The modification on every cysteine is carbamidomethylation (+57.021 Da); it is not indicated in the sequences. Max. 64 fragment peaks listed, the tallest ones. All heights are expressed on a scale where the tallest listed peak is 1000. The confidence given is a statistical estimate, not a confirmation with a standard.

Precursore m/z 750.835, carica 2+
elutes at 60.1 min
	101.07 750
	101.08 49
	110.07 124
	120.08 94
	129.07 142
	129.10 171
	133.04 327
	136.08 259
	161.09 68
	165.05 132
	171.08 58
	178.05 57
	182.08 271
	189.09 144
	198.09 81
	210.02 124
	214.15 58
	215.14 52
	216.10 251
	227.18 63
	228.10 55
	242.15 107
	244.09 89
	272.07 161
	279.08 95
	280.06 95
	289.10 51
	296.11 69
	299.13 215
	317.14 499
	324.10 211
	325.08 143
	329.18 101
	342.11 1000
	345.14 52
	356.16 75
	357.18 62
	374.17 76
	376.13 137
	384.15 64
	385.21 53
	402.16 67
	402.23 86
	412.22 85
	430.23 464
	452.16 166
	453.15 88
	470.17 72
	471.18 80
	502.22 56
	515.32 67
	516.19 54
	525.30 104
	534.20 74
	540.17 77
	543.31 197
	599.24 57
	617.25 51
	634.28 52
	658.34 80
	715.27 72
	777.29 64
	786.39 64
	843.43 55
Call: TSQLLDQGTSQCY (0.99)
Elemental formula: C61H97N17O25S; Cleavages seen: 9 of 12; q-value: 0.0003; Source protein: Dihydroxyacetone phosphate acyltransferase (GNPAT, O15228); Location: 608-620; Residues whose order the peaks leave open: T1-S2, G8-S10
Assigned peaks: 101.07 is immonium Q | 133.04 is immonium C(cam) | 136.08 is immonium Y | 161.09 is a2 | 171.08 is b2-H2O | 182.08 is y1 | 189.09 is b2 | 198.09 is internal SQ-H2O | 214.15 is internal QL-CO | 216.10 is internal SQ | 227.18 is internal LL | 242.15 is internal QL | 244.09 is internal DQ | 289.10 is internal QC | 299.13 is b3-H2O | 317.14 is b3 | 324.10 is y2-H2O | 329.18 is internal SQL | 342.11 is y2 | 357.18 is internal LDQ | 374.17 is internal QGTS | 376.13 is internal SQC | 402.16 is internal DQGT | 402.23 is a4 | 412.22 is b4-H2O | 430.23 is b4 | 452.16 is y3-H2O | 470.17 is y3 | 515.32 is a5 | 525.30 is b5-H2O | 540.17 is y4-NH3 | 543.31 is b5 | 658.34 is b6 | 715.27 is y6 | 786.39 is b7

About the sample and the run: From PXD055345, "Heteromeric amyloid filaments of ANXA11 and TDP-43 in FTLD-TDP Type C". The specimen is from Homo sapiens. Recorded for this sample: material: prefrontal cortex, sarkosyl-insoluble filament extract; clinical group: FTLD-TDP type C; extract: sarkosyl-insoluble, chymotrypsin digest; fraction: 1. Protease for the digest: chymotrypsin. Acquisition details: instrument Q Exactive Plus, fragmentation HCD.